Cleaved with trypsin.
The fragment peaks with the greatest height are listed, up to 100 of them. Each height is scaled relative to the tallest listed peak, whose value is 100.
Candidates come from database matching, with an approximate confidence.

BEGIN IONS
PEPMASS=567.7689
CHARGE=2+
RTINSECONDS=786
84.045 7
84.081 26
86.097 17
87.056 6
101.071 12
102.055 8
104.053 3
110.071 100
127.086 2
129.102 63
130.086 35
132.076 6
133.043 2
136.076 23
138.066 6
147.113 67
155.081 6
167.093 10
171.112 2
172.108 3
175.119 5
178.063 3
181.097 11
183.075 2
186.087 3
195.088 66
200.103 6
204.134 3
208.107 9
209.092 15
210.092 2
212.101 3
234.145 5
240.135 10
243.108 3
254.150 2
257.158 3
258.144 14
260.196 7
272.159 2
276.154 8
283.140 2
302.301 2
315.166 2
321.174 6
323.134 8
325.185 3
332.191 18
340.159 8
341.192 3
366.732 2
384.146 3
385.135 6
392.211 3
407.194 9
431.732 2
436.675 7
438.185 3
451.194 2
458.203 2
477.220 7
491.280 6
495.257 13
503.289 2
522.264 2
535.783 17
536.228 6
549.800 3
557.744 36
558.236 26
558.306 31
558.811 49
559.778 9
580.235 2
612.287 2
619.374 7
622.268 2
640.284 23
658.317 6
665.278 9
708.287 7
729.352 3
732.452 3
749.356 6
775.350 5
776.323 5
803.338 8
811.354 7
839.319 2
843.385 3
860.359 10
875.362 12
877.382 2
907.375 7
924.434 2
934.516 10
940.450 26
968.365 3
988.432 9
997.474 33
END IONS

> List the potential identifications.
HGPNAYYGQK
Confidence: secure

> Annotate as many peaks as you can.
* 84.045 = immonium Q-NH3
* 84.081 = immonium K-NH3
* 87.056 = immonium N
* 101.071 = immonium Q
* 110.071 = immonium H
* 127.086 = int(GP-CO)
* 129.102 = y1-H2O
* 130.086 = y1-NH3
* 136.076 = immonium Y
* 147.113 = y1
* 155.081 = int(GP)
* 167.093 = a2
* 186.087 = int(NA)
* 195.088 = b2
* 212.101 = int(PN)
* 257.158 = y2-H2O
* 258.144 = y2-NH3
* 283.140 = int(PNA)
* 315.166 = y3-NH3
* 332.191 = y3
* 340.159 = int(GPNA)
* 477.220 = b5
* 495.257 = y4
* 612.287 = a6
* 622.268 = b6-H2O
* 640.284 = b6
* 658.317 = y5
* 729.352 = y6
* 775.350 = a7
* 803.338 = b7
* 843.385 = y7
* 860.359 = b8
* 940.450 = y8
* 988.432 = b9
* 997.474 = y9

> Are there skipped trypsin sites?
No site was missed.

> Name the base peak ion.
m/z 110.071: immonium H, the immonium ion of histidine.

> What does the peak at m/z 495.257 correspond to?
The peak at m/z 495.257 is assigned to y4, which represents the last 4 residues (YGQK), charge 1+.